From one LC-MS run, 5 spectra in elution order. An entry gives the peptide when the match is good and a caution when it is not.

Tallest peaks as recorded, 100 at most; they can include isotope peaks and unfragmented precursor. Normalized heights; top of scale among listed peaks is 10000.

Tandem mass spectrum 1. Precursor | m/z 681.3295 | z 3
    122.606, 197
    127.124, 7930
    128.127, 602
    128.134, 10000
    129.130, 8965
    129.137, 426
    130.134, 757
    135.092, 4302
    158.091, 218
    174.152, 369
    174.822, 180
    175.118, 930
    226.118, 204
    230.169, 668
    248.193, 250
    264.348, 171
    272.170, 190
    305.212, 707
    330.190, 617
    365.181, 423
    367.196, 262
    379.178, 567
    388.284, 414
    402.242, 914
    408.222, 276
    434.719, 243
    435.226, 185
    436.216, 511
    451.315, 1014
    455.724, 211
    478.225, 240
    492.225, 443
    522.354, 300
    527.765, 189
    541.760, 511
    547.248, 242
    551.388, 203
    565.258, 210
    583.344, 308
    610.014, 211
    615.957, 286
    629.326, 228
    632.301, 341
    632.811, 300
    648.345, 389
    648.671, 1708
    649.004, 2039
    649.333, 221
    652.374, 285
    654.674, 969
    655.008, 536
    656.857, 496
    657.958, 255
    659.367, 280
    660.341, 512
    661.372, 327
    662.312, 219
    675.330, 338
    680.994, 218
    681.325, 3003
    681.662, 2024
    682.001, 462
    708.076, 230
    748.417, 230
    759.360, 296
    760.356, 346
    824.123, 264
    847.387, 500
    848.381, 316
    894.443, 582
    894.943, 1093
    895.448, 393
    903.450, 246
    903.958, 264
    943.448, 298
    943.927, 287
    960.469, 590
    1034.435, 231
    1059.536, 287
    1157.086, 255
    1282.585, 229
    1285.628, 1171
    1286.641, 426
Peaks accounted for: 128.134 -> tag reporter, 129.130 -> tag reporter, 127.124 -> tag reporter, 681.325 -> parent^3, 649.004 -> parent-98^3 13C, 681.662 -> parent^3 13C, 648.671 -> parent-98^3, 1285.628 -> y(13), 175.118 -> y(1), 402.242 -> y(4), 130.134 -> tag reporter, 305.212 -> tag ion, 330.190 -> b(3)-98^2, 128.127 -> tag reporter, 960.469 -> y(10), 379.178 -> b(3)^2, 541.760 -> b(6)^2, 847.387 -> y(9), 682.001 -> parent^3 13C2, 492.225 -> b(5)^2, 129.137 -> tag reporter, 1286.641 -> y(13) 13C, 760.356 -> y(8), 675.330 -> parent-18^3, 632.811 -> b(8)-18^2, 943.448 -> y(10)-17, 1059.536 -> y(11), 649.333 -> parent-98^3 13C2, 158.091 -> y(1)-17
Rank 1: [+304.2071]-ERS[+79.9663]PEVLSGGEDGAVR, strong

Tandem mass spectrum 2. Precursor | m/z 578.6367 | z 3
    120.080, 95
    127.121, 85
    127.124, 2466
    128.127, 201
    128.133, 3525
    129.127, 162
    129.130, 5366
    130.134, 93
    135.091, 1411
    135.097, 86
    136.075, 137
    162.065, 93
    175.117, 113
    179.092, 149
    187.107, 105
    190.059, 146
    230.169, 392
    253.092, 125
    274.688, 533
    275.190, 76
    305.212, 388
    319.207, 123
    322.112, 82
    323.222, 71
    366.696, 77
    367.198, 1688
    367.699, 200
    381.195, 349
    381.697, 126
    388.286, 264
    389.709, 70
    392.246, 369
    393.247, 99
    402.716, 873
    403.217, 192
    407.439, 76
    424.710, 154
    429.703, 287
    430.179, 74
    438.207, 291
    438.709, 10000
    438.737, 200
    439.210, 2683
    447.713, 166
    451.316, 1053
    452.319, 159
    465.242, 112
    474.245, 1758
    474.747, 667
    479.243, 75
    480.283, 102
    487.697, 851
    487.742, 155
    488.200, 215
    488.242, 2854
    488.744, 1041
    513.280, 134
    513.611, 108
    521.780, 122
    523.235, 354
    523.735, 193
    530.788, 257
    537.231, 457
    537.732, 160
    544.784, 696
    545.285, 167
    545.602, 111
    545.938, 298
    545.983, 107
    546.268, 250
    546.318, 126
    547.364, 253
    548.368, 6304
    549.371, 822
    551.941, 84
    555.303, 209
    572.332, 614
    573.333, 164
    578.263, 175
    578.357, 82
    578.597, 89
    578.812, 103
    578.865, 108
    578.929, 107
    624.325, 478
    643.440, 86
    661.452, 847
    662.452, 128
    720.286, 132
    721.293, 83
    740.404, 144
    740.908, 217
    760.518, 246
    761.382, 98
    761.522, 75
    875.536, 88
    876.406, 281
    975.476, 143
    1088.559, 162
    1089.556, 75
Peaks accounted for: 438.709 -> b(5)-98^2, 548.368 -> y(2), 129.130 -> tag reporter, 128.133 -> tag reporter, 488.242 -> b(6)-98^2, 439.210 -> b(5)-98^2 13C, 127.124 -> tag reporter, 451.316 -> y(1), 488.744 -> b(6)-98^2 13C, 487.697 -> b(5)^2, 661.452 -> y(3), 549.371 -> y(2) 13C, 544.784 -> b(7)-98^2, 274.688 -> y(2)^2, 624.325 -> b(3)-98, 537.231 -> b(6)^2, 305.212 -> tag ion, 392.246 -> b(1), 381.195 -> b(4)-98^2, 876.406 -> b(5)-98, 760.518 -> y(4), 488.200 -> b(5)^2 13C, 555.303 -> b(2), 128.127 -> tag reporter, 545.285 -> b(7)-98^2 13C, 1088.559 -> b(7)-98, 129.127 -> tag reporter, 537.732 -> b(6)^2 13C, 452.319 -> y(1) 13C, 975.476 -> b(6)-98, 136.075 -> Y immonium, 662.452 -> y(3) 13C, 381.697 -> b(4)-98^2 13C, 546.318 -> parent-98^3 13C, 253.092 -> internal HD, 465.242 -> internal HDVL, 545.983 -> parent-98^3, 393.247 -> b(1) 13C, 761.382 -> b(4)-98, 130.134 -> tag reporter, 643.440 -> y(3)-18, 127.121 -> tag reporter, 275.190 -> y(2)^2 13C, 761.522 -> y(4) 13C, 1089.556 -> b(7)-98 13C, 430.179 -> b(4)^2
Rank 1: [+304.2071]-SYS[+79.9663]HDVLPK[+304.2071], very strong

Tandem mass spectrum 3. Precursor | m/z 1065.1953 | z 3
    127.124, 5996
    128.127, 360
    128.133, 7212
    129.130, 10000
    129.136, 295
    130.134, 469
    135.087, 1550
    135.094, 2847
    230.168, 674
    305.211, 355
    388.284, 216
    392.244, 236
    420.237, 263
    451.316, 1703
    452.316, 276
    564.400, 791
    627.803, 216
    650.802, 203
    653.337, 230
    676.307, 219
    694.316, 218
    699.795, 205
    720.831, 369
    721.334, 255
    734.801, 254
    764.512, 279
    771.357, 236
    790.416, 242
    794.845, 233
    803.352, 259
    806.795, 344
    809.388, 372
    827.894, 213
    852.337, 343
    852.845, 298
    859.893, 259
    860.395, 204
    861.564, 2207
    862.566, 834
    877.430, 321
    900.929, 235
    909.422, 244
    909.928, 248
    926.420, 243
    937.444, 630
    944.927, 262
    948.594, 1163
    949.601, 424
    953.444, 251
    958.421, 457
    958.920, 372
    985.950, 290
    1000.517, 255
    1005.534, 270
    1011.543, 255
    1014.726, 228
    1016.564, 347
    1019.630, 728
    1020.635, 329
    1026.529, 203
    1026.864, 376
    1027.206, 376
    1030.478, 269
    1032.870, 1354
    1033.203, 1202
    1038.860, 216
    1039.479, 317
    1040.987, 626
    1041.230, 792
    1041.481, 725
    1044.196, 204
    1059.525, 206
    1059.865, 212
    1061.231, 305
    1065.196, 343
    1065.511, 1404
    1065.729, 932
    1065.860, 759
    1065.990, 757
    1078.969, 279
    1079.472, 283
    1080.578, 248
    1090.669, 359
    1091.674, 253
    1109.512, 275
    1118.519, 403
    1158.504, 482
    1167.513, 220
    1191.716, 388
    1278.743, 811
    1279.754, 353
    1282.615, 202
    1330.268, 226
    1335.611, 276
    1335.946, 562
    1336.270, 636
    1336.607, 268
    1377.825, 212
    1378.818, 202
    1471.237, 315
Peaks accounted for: 129.130 -> tag reporter, 128.133 -> tag reporter, 127.124 -> tag reporter, 861.564 -> y(5), 451.316 -> y(1), 948.594 -> y(6), 862.566 -> y(5) 13C, 1278.743 -> y(10), 564.400 -> y(2), 1019.630 -> y(7), 937.444 -> b(7)-98, 1158.504 -> b(20)-17^2, 130.134 -> tag reporter, 958.421 -> b(15)^2, 949.601 -> y(6) 13C, 1191.716 -> y(9), 958.920 -> b(15)^2 13C, 809.388 -> b(6)-98, 128.127 -> tag reporter, 1090.669 -> y(8), 305.211 -> tag ion, 1279.754 -> y(10) 13C, 852.337 -> b(13)^2, 1065.196 -> parent^3, 1020.635 -> y(7) 13C, 852.845 -> b(13)^2 13C, 129.136 -> tag reporter, 1079.472 -> b(18)-18^2 13C, 764.512 -> y(4), 1078.969 -> b(18)-18^2, 452.316 -> y(1) 13C, 803.352 -> b(13)-98^2, 859.893 -> b(14)-98^2, 734.801 -> b(11)-17^2, 1091.674 -> y(8) 13C, 909.928 -> b(15)-98^2 13C, 909.422 -> b(15)-98^2, 392.244 -> b(1), 653.337 -> b(4), 694.316 -> b(11)-98^2, 1377.825 -> y(11), 699.795 -> b(10)^2, 860.395 -> b(14)-98^2 13C, 650.802 -> b(10)-98^2, 1378.818 -> y(11) 13C
Rank 1: [+304.2071]-SSSSS[+79.9663]SQPEHSAM[+15.9949]LVSTAASPSLIK[+304.2071], weak; or [+304.2071]-SSSSSS[+79.9663]QPEHSAM[+15.9949]LVSTAASPSLIK[+304.2071], very weak
The fragments leave the site open.

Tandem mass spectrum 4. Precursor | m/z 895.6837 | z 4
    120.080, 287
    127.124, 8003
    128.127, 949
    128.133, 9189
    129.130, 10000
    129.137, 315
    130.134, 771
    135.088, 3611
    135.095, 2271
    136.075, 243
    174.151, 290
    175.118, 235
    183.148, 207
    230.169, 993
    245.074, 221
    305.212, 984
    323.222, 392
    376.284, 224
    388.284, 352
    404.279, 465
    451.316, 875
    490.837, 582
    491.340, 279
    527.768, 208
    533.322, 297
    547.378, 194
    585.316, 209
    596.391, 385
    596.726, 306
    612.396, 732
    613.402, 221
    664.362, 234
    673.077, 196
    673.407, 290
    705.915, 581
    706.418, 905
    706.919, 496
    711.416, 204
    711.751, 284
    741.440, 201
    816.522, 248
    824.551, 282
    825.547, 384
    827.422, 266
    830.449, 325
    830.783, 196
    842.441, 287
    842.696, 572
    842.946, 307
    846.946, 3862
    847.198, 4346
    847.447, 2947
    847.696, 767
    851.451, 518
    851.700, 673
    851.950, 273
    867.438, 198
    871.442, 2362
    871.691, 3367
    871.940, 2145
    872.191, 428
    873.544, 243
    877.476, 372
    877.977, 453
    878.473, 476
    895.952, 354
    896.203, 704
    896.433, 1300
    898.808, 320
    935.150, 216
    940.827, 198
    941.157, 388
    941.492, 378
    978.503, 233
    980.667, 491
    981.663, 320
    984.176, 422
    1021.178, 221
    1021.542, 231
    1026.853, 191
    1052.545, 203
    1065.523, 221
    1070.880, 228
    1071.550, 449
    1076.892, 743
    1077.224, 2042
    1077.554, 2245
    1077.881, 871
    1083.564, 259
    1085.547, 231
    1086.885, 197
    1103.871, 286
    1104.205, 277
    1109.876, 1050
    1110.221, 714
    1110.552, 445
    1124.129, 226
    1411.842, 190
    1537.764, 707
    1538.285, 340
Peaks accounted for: 129.130 -> tag reporter, 128.133 -> tag reporter, 127.124 -> tag reporter, 305.212 -> tag ion, 128.127 -> tag reporter, 451.316 -> y(1), 130.134 -> tag reporter, 490.837 -> y(3)^2, 980.667 -> y(3), 404.279 -> b(1), 596.391 -> y(7)^3, 981.663 -> y(3) 13C, 129.137 -> tag reporter, 596.726 -> y(7)^3 13C, 533.322 -> b(2), 673.407 -> y(9)^3 13C, 120.080 -> F immonium, 711.751 -> y(10)^3 13C, 491.340 -> y(3)^2 13C, 827.422 -> b(4), 136.075 -> Y immonium, 664.362 -> b(3), 1124.129 -> y(11)^2, 376.284 -> a(1), 711.416 -> y(10)^3, 673.077 -> y(9)^3, 547.378 -> y(4)^2
Rank 1: [+304.2071]-VEMYS[+79.9663]GS[+79.9663]DDDDDFNK[+304.2071]LPK[+304.2071]K[+304.2071], strong

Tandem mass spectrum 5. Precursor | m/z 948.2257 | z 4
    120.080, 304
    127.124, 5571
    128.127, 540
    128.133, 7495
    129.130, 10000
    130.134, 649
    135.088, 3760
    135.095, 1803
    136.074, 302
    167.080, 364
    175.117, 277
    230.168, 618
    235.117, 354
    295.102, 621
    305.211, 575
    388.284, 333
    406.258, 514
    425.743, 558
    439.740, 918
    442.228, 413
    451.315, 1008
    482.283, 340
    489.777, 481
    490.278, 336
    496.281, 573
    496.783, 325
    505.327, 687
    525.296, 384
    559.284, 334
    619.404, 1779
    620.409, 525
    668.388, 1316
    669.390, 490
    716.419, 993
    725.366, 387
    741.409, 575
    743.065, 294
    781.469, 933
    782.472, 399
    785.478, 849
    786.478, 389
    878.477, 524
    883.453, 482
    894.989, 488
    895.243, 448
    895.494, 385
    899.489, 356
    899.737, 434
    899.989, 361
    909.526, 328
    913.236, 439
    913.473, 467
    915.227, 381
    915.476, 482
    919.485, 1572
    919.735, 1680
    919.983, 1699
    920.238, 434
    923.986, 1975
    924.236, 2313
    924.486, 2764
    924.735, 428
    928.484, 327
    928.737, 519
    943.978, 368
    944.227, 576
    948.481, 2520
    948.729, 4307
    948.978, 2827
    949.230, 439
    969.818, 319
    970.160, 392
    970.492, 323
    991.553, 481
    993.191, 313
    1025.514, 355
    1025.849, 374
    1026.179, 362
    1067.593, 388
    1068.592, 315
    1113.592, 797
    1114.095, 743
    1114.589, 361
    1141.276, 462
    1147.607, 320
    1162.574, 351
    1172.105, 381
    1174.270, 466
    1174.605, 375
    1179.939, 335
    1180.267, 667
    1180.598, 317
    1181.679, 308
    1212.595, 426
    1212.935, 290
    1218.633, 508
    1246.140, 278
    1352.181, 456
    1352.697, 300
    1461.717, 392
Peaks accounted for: 129.130 -> tag reporter, 128.133 -> tag reporter, 127.124 -> tag reporter, 619.404 -> y(3), 668.388 -> b(3), 451.315 -> y(1), 781.469 -> b(4), 785.478 -> y(5)-98, 505.327 -> b(2), 130.134 -> tag reporter, 944.227 -> parent-17^4 13C, 305.211 -> tag ion, 128.127 -> tag reporter, 620.409 -> y(3) 13C, 406.258 -> b(1), 669.390 -> b(3) 13C, 883.453 -> y(5), 442.228 -> y(5)^2, 782.472 -> b(4) 13C, 970.160 -> b(21)^3 13C, 786.478 -> y(5)-98 13C, 1067.593 -> b(7), 943.978 -> parent-17^4, 559.284 -> y(7)^2, 909.526 -> b(5), 970.492 -> b(21)^3 13C2, 969.818 -> b(21)^3, 1068.592 -> b(7) 13C, 120.080 -> F immonium, 136.074 -> Y immonium
Rank 1: [+304.2071]-TVYLQSALSSSTSAEK[+304.2071]FPS[+79.9663]PHPS[+79.9663]PAK[+304.2071], very weak; or [+304.2071]-TVYLQSALS[+79.9663]SSTSAEK[+304.2071]FPSPHPS[+79.9663]PAK[+304.2071], very weak; or [+304.2071]-TVYLQSALSS[+79.9663]STSAEK[+304.2071]FPSPHPS[+79.9663]PAK[+304.2071], very weak; or [+304.2071]-TVYLQSALSSS[+79.9663]TSAEK[+304.2071]FPSPHPS[+79.9663]PAK[+304.2071], very weak
The fragments leave the site open.

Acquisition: The study covers Homo sapiens and Bos taurus. Recorded for this sample: strain: Expi293; material: cell line tryptic peptides; treatment: pooled quench conditions; extract: phosphopeptide enriched (Zr IMAC); pooled channels: Tris, hydroxylamine, methylamine quench. The proteins had been digested by trypsin. The spectra come from Orbitrap Ascend, and fragmentation was by HCD.